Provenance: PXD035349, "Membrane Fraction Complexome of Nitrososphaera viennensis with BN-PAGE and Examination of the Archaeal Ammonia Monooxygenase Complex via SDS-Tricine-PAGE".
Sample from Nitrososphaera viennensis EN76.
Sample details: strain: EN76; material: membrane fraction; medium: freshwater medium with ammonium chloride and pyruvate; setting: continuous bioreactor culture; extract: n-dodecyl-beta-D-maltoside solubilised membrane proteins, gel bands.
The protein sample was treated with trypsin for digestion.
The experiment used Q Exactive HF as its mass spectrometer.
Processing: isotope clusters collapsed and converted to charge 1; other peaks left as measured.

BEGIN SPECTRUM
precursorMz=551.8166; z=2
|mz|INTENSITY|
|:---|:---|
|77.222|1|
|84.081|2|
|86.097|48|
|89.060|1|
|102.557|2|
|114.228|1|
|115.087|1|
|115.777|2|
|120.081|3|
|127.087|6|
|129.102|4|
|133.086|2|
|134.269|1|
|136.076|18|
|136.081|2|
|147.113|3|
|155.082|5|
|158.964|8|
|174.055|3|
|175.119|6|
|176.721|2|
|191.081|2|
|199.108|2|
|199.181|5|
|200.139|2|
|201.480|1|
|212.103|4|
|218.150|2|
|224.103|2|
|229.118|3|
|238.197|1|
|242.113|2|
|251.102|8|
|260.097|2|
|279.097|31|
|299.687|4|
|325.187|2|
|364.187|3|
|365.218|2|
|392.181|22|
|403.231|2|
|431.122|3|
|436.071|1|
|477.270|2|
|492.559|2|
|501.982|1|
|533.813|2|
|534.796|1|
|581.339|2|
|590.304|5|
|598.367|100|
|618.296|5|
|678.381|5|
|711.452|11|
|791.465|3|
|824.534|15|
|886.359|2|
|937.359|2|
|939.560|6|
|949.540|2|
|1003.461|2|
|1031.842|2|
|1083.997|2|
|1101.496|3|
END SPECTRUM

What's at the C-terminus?
R = arginine.

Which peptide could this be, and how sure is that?
YDLIPNIVR (confident, 99%)

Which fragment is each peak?
y1+ +R at 175.119; y5+ at 598.367; y5++ at 299.687; y6+ +I at 711.452; y7+ +L at 824.534; y8+ +D at 939.560; b2+ +YD at 279.097; b3+ +L at 392.181; y5-NH3+ at 581.339; a2+ at 251.102; a3+ at 364.187; internal-PN at 212.103; internal-DL at 229.118; internal-IPN at 325.187; imm L/I at 86.097; imm Y at 136.076

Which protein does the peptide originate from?
LemA family protein (NVIE_017520, A0A060HLB9), residues 56 to 64.

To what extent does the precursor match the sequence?
By calculation the m/z is 551.8164, which means an error of +0.4 ppm.

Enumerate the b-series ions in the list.
b2 and b3.